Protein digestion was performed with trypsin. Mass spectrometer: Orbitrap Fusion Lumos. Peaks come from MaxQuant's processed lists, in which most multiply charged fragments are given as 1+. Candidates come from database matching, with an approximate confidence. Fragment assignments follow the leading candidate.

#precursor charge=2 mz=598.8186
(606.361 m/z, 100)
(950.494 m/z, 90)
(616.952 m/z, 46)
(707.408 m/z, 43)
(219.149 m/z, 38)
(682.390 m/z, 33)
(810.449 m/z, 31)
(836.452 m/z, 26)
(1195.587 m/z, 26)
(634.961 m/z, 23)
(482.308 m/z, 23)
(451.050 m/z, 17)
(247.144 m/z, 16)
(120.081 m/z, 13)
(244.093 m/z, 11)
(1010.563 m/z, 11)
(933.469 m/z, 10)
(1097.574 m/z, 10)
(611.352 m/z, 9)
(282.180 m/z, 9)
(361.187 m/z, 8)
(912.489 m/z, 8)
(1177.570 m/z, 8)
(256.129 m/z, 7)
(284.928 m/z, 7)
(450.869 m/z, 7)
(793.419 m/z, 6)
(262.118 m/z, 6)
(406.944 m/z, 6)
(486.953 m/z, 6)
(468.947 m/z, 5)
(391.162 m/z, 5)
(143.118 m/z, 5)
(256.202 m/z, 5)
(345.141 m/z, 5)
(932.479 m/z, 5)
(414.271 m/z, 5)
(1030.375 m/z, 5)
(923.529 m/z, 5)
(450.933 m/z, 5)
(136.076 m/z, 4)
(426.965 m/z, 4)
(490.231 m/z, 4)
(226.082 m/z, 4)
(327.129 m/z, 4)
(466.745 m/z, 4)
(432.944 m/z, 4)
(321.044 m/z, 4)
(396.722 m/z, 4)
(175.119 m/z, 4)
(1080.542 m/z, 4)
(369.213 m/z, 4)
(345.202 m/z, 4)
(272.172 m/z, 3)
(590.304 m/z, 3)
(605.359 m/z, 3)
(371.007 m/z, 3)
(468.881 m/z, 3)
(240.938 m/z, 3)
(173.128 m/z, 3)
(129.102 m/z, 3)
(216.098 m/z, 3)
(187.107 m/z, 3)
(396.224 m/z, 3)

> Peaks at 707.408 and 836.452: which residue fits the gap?
That is a gap of 129.044, so it matches glutamate (E) (residue mass 129.043).

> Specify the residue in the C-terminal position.
R, arginine.

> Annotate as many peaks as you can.
282.180 y2 +PR(+10), 396.224 y3 +N, 606.361 y5 +PI, 707.408 y6 +T, 836.452 y7 +E, 950.494 y8 +N, 247.144 b2 +VF, 361.187 b3 +N, 490.231 b4 +E, 345.202 y6-H2O(2+), 932.479 y8-H2O, 933.469 y8-NH3, 466.745 y8-H2O(2+), 1080.542 y9-NH3, 219.149 a2, 590.304 precursor-NH3(2+), 216.098 internal-NE-CO, 226.082 internal-NE-H2O, 244.093 internal-NE, 262.118 internal-FN, 327.129 internal-NET-H2O, 345.141 internal-NET, 391.162 internal-FNE, 120.081 imm(F)

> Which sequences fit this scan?
VFNETPINPR(+10) [99%]

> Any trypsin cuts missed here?
There are none.

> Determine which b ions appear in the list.
b2, b3 and b4.

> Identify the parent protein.
Coatomer subunit gamma-1 (COPG1, Q9Y678), residues 33 to 42.